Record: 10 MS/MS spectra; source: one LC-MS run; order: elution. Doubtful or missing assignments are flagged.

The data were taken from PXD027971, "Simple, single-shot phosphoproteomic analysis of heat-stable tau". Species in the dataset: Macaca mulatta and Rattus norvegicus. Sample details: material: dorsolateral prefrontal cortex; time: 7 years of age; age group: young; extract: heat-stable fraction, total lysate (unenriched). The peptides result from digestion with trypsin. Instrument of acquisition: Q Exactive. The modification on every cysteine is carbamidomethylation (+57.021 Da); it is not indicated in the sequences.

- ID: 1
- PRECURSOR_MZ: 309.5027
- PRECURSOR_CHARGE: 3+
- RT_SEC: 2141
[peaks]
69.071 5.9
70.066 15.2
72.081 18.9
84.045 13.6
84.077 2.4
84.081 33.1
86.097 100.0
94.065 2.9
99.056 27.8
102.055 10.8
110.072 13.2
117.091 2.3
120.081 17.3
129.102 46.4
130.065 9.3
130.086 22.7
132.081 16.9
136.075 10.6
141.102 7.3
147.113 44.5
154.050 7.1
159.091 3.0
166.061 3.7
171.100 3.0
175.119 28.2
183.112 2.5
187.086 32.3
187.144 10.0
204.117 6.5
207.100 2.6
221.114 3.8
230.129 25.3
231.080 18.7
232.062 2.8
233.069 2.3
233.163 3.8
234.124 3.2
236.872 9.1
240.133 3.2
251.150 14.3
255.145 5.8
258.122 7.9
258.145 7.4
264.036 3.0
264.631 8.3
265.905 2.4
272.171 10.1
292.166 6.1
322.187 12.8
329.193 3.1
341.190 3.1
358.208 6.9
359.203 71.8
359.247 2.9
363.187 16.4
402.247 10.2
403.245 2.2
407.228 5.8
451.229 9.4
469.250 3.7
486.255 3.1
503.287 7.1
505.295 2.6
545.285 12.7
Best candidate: IHAELSEK
P(correct): 0.95
Other contenders: n/a
Error: -0.7 ppm | Intensity explained: 44% | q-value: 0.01 | Observed mass: 925.486 Da
Identified fragments: 84.045 = immonium E-H2O | 84.081 = immonium K-NH3 | 86.097 = immonium L/I | 102.055 = immonium E | 110.072 = immonium H | 129.102 = y(1)-H2O | 130.086 = y(1)-NH3 | 147.113 = y(1) | 230.129 = y(4)-NH3++ | 251.150 = b(2) | 258.145 = y(2)-H2O | 322.187 = b(3) | 363.187 = y(3) | 451.229 = b(4)

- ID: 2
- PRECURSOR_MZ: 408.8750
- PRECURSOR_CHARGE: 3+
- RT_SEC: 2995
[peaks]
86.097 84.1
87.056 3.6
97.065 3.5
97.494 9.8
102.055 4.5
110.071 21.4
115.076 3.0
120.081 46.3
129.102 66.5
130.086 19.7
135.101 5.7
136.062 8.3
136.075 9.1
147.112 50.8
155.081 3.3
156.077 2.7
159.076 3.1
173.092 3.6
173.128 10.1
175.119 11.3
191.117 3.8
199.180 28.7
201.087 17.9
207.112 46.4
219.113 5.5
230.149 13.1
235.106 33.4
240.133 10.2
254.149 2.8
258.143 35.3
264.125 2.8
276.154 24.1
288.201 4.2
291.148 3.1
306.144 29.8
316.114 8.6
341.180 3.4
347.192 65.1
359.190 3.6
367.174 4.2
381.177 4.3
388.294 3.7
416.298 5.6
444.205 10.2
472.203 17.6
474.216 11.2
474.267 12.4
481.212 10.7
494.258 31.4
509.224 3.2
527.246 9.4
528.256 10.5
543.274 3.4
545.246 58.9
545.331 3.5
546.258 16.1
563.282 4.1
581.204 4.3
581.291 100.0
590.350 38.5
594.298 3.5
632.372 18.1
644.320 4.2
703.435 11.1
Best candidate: TKEDAVSFAEK
P(correct): 0.99
Other contenders: n/a
Error: -0.2 ppm | Intensity explained: 59% | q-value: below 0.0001 | Observed mass: 1223.603 Da
Identified fragments: 102.055 = immonium E | 120.081 = immonium F | 129.102 = y(1)-H2O | 130.086 = y(1)-NH3 | 147.112 = y(1) | 173.092 = internal-AE-CO | 191.117 = internal-FA-CO | 201.087 = internal-AE | 207.112 = internal-SF-CO | 219.113 = internal-FA | 230.149 = b(2) | 235.106 = internal-SF | 258.143 = y(2)-H2O | 264.125 = b(5)-H2O++ | 276.154 = y(2) | 291.148 = y(5)++ | 306.144 = internal-SFA | 316.114 = internal-EDA | 341.180 = b(3)-H2O | 347.192 = y(3) | 359.190 = b(3) | 444.205 = internal-KEDA | 474.216 = b(4) | 494.258 = y(4) | 527.246 = b(5)-H2O | 563.282 = y(5)-H2O | 581.291 = y(5) | 644.320 = b(6)

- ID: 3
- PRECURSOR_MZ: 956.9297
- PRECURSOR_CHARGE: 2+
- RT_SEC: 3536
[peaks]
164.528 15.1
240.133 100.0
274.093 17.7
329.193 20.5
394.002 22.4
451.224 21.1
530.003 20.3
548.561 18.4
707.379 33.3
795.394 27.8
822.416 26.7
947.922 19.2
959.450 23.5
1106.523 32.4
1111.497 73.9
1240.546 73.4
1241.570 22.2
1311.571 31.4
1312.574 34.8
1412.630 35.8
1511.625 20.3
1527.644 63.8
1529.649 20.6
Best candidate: EKQDTAESSDDFGSQLR
P(correct): 0.90
Other contenders: n/a
Error: +0.1 ppm | Intensity explained: 64% | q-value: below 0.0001 | Observed mass: 1911.845 Da
Identified fragments: 240.133 = b(2)-H2O | 707.379 = y(6) | 822.416 = y(7) | 947.922 = p-H2O++ | 1111.497 = y(10) | 1240.546 = y(11) | 1311.571 = y(12) | 1312.574 = y(12) isotope | 1412.630 = y(13) | 1527.644 = y(14)

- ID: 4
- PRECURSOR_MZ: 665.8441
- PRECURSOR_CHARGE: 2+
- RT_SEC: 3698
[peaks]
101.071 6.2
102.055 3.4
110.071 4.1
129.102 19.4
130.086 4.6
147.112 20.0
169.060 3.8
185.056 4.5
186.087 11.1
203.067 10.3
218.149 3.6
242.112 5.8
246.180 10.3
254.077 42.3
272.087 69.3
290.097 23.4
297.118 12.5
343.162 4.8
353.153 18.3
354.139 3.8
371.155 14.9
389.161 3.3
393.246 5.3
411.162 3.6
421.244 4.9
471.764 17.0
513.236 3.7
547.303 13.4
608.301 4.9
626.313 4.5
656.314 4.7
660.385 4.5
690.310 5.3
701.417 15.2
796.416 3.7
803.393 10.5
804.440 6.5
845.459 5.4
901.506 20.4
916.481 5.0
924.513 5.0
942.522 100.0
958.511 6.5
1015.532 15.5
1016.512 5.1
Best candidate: DSSVPGSPSSIVAK
P(correct): 0.99
Other contenders: n/a
Error: -3.0 ppm | Intensity explained: 56% | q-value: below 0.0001 | Observed mass: 1329.674 Da
Identified fragments: 129.102 = y(1)-H2O | 130.086 = y(1)-NH3 | 147.112 = y(1) | 185.056 = b(2)-H2O | 203.067 = b(2) | 218.149 = y(2) | 242.112 = internal-PGS | 272.087 = b(3)-H2O | 290.097 = b(3) | 371.155 = b(4)-H2O | 389.161 = b(4) | 471.764 = y(10)++ | 701.417 = y(7) | 845.459 = y(9) | 924.513 = y(10)-H2O | 942.522 = y(10)

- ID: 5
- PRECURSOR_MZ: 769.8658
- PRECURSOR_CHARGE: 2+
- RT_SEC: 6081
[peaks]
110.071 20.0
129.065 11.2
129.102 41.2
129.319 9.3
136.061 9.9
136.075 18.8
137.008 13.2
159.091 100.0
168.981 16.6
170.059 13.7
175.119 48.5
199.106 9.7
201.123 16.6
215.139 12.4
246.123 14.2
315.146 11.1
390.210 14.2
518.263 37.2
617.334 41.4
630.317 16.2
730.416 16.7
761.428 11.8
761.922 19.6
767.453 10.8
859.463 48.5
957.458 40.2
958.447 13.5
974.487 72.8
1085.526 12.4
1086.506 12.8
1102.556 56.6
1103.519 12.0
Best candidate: YSWQDEIVQGTGR
P(correct): 0.99
Other contenders: n/a
Error: +0.6 ppm | Intensity explained: 65% | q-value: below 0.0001 | Observed mass: 1537.717 Da
Identified fragments: 136.075 = immonium Y | 159.091 = immonium W | 175.119 = y(1) | 315.146 = internal-WQ | 390.210 = y(4) | 518.263 = y(5) | 617.334 = y(6) | 730.416 = y(7) | 859.463 = y(8) | 957.458 = y(9)-NH3 | 974.487 = y(9) | 1085.526 = y(10)-NH3 | 1102.556 = y(10)

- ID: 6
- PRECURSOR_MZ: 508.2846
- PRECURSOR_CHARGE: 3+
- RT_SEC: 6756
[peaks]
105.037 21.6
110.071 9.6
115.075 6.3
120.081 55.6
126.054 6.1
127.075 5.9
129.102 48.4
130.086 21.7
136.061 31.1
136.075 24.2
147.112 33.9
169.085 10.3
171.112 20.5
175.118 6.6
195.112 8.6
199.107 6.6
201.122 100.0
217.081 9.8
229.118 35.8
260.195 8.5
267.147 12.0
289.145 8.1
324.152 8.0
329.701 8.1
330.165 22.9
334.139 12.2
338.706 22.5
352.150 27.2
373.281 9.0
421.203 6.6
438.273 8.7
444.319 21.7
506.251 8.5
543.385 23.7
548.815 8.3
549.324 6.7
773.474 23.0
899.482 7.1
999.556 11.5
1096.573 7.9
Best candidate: DLTPPPETEVALIK
P(correct): 0.99
Other contenders: n/a
Error: +1.9 ppm | Intensity explained: 55% | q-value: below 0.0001 | Observed mass: 1521.832 Da
Identified fragments: 129.102 = y(1)-H2O | 130.086 = y(1)-NH3 | 147.112 = y(1) | 171.112 = internal-VA | 195.112 = internal-PP | 199.107 = internal-TP | 201.122 = a(2) | 229.118 = b(2) | 260.195 = y(2) | 324.152 = internal-PPE | 330.165 = b(3) | 373.281 = y(3) | 421.203 = internal-PPPE | 444.319 = y(4) | 543.385 = y(5) | 548.815 = y(10)++ | 773.474 = y(7)

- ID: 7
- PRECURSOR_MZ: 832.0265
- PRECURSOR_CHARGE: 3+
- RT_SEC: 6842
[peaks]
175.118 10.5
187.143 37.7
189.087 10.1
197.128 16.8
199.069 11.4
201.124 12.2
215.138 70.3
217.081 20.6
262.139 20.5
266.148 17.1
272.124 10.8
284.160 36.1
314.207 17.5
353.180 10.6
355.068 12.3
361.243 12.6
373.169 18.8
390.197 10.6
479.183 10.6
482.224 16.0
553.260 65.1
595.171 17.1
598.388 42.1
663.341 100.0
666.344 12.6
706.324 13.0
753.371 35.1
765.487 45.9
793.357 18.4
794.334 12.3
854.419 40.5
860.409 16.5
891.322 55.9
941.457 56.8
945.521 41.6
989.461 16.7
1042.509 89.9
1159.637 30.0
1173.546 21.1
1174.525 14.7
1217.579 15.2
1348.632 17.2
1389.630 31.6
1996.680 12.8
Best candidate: QSS[Phospho]PDQVSPVSEMTSTSLYQDK
P(correct): 0.65
Other contenders: QSSPDQVS[Phospho]PVSEMTSTSLYQDK (0.25); QS[Phospho]SPDQVSPVSEMTSTSLYQDK (0.05)
Observed mass: 2493.058 Da
Identified fragments for the leading candidate: 189.087 = internal-TS | 197.128 = internal-PV | 199.069 = b(2)-NH3 | 201.124 = internal-SL | 217.081 = internal-SE | 262.139 = y(2) | 266.148 = internal-VSP-H2O | 284.160 = internal-VSP | 373.169 = y(3)-NH3 | 390.197 = y(3) | 553.260 = y(4) | 595.171 = b(5) | 666.344 = y(5) | 753.371 = y(6) | 854.419 = y(7) | 891.322 = b(8)-H2O | 941.457 = y(8) | 1042.509 = y(9) | 1173.546 = y(10) | 1389.630 = y(12)

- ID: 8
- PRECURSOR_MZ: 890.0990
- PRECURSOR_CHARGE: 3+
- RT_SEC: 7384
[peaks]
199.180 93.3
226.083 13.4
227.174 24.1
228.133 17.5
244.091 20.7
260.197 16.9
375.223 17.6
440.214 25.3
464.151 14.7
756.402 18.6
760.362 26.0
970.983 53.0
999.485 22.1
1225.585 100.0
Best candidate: ILNEDGSPNLDFKPEDQPHFDIK
P(correct): 0.90
Other contenders: n/a
Error: -2.4 ppm | Intensity explained: 80% | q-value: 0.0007 | Observed mass: 2667.275 Da
Identified fragments: 199.180 = a(2) | 226.083 = internal-NE-H2O | 227.174 = b(2) | 228.133 = internal-LN | 244.091 = internal-NE | 260.197 = y(2) | 375.223 = y(3) | 440.214 = internal-PNLD | 756.402 = y(6) | 999.485 = y(8) | 1225.585 = y(10)

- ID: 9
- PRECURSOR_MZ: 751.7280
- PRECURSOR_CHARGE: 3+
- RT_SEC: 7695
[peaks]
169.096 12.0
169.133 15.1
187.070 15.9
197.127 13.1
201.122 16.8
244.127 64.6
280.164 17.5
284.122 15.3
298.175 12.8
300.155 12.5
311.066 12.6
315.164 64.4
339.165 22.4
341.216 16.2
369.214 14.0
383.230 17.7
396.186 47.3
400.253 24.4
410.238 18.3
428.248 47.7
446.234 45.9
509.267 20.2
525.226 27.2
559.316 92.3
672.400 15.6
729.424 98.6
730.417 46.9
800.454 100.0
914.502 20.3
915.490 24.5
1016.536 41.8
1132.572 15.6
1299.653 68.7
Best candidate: SGVALPVTAGTPADSEAGLLEAAR
P(correct): 0.90
Other contenders: n/a
Error: -1.2 ppm | Intensity explained: 76% | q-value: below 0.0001 | Observed mass: 2252.162 Da
Identified fragments: 169.096 = internal-PA | 169.133 = internal-PV-CO | 187.070 = internal-AD | 197.127 = internal-PV | 201.122 = internal-VT | 244.127 = b(3) | 280.164 = y(5)++ | 284.122 = internal-PAD | 298.175 = internal-PVT | 315.164 = b(4) | 341.216 = internal-GVAL | 369.214 = internal-PVTA | 400.253 = a(5) | 410.238 = b(5)-H2O | 428.248 = b(5) | 446.234 = y(4) | 559.316 = y(5) | 672.400 = y(6) | 729.424 = y(7) | 800.454 = y(8) | 1016.536 = y(10) | 1299.653 = y(13)

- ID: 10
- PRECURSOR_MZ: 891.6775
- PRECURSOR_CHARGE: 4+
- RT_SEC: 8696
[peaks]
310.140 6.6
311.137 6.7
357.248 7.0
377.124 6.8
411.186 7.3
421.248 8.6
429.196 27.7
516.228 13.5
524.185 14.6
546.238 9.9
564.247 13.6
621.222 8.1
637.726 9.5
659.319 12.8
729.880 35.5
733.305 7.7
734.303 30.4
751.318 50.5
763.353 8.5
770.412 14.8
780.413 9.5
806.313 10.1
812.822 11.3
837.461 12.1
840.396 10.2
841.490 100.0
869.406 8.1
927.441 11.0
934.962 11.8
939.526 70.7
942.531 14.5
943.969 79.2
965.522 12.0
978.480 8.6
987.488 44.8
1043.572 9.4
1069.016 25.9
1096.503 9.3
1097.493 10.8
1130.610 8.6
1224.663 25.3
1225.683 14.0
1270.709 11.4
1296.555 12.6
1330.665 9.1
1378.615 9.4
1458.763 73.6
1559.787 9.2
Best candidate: SGSEYNLPTFMSLYSPTETPSGSSTTPSSGRPLK
P(correct): 0.90
Other contenders: n/a
Error: +1.0 ppm | Intensity explained: 64% | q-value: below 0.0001 | Observed mass: 3562.681 Da
Identified fragments: 357.248 = y(3) | 421.248 = y(8)++ | 429.196 = internal-PTET | 564.247 = internal-PTFMS | 621.222 = b(6)-NH3 | 729.880 = y(15)++ | 733.305 = b(7)-H2O | 734.303 = b(7)-NH3 | 751.318 = b(7) | 780.413 = y(16)++ | 841.490 = y(8) | 934.962 = y(19)-H2O++ | 942.531 = y(9) | 943.969 = y(19)++ | 978.480 = y(20)-H2O++ | 987.488 = y(20)++ | 1043.572 = y(10) | 1069.016 = y(21)++ | 1096.503 = b(10) | 1130.610 = y(11) | 1296.555 = b(12)-H2O | 1458.763 = y(15) | 1559.787 = y(16)